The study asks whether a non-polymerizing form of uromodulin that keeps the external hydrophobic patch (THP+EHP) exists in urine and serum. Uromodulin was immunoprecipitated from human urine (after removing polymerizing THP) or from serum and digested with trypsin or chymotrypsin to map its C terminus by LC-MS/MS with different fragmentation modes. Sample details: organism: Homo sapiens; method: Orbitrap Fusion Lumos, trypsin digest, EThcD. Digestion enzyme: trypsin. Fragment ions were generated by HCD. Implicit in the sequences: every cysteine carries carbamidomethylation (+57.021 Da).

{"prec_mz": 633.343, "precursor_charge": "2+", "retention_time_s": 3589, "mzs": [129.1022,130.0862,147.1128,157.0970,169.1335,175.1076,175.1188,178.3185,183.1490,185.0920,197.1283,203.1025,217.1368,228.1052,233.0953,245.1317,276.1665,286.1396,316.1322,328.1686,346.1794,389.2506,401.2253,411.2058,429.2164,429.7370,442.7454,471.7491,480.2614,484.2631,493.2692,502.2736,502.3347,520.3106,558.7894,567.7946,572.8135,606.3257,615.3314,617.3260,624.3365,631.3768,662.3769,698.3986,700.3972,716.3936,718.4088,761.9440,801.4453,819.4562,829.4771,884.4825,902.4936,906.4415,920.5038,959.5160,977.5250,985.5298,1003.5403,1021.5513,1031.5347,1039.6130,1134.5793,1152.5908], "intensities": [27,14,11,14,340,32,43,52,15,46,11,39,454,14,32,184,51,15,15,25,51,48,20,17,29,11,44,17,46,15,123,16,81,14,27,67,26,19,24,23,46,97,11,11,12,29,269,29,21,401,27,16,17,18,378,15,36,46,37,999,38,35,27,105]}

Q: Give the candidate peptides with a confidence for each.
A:
* LMTTTSELITR	almost certain, 99%

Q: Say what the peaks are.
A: 175.1188 [y1 +R]; 276.1665 [y2 +T]; 389.2506 [y3 +I]; 502.3347 [y4 +L]; 631.3768 [y5 +E]; 718.4088 [y6 +S]; 819.4562 [y7 +T]; 920.5038 [y8 +T]; 1021.5513 [y9 +T]; 1152.5908 [y10 +M]; 245.1317 [b2 +LM]; 346.1794 [b3 +T]; 700.3972 [y6-H2O]; 801.4453 [y7-H2O]; 401.2253 [y7-H2O++]; 902.4936 [y8-H2O]; 1003.5403 [y9-H2O]; 502.2736 [y9-H2O++]; 1134.5793 [y10-H2O]; 567.7946 [y10-H2O++]; 328.1686 [b3-H2O]; 429.2164 [b4-H2O]; 217.1368 [a2]; 624.3365 [precursor-H2O++]; 175.1076 [internal-TT-CO]; 185.0920 [internal-TT-H2O]; 203.1025 [internal-TT]; 233.0953 [internal-MT]

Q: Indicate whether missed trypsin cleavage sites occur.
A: There are none.

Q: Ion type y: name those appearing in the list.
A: y1, y2, y3, y4, y5, y6, y7, y8, y9 and y10.

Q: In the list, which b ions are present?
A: b2 and b3.

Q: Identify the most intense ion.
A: The ion y9 gives the peak at m/z 1021.5513; it corresponds to the last 9 residues (TTTSELITR), charge 1+.